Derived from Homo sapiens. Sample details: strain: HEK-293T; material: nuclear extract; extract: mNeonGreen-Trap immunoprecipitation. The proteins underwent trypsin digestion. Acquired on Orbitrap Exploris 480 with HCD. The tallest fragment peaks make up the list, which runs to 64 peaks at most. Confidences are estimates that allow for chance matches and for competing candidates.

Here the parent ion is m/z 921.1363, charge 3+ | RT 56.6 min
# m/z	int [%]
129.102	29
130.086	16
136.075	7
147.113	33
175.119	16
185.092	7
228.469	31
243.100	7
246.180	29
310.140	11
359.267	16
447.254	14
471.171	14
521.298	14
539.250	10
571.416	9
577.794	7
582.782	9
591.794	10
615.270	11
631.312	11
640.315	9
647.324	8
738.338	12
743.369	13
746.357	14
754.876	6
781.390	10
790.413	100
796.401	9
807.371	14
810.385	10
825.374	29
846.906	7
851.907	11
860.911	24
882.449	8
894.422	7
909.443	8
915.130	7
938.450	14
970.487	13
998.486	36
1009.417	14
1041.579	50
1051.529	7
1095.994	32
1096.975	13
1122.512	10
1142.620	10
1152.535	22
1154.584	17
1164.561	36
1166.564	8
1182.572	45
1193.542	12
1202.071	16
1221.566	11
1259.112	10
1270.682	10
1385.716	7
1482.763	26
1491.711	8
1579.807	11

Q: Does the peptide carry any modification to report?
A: Yes. Modification entry: acetylation on the N-terminus.

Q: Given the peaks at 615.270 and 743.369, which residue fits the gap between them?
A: A difference of 128.099 is observed; it matches lysine (K), residue mass 128.095.

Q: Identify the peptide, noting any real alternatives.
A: (+42.01)-AEESRKPSAPSPPDQTPEEDLVIVK
Chance of being right: 99%

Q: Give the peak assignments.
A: y14(2+) (790.413) | y9 (1041.579) | b11 (1182.572) | b9 (998.486) | b11-H2O (1164.561) | y1 (147.113) | b20(2+) (1095.994) | y1-H2O (129.102) | y2 (246.180) | y13 (1482.763) | b16(2+) (860.911) | b21(2+) (1152.535) | a11 (1154.584) | y3 (359.267) | y1-NH3 (130.086) | b22(2+) (1202.071) | int(PEED) (471.171) | b14(2+) (746.357) | y9(2+) (521.298) | b6 (743.369) | a9 (970.487) | b22-NH3(2+) (1193.542) | b12-H2O(2+) (631.312) | int(PPD) (310.140) | b16-H2O(2+) (851.907) | y14 (1579.807) | b5 (615.270) | b15(2+) (810.385) | b11(2+) (591.794) | y11 (1270.682) | y10 (1142.620) | b11-H2O(2+) (582.782) | y5 (571.416) | b12(2+) (640.315) | b17(2+) (909.443) | y16(2+) (882.449) | b14 (1491.711) | y12 (1385.716) | precursor-H2O(3+) (915.130) | b2 (243.100) | int(PS) (185.092)

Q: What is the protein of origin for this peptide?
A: Zinc finger protein with KRAB and SCAN domains 8 (ZKSCAN8, Q15776), residues 2 to 26.

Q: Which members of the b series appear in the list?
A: b2, b5, b6, b9, b11, b12, b14, b15, b16, b17, b20, b21 and b22.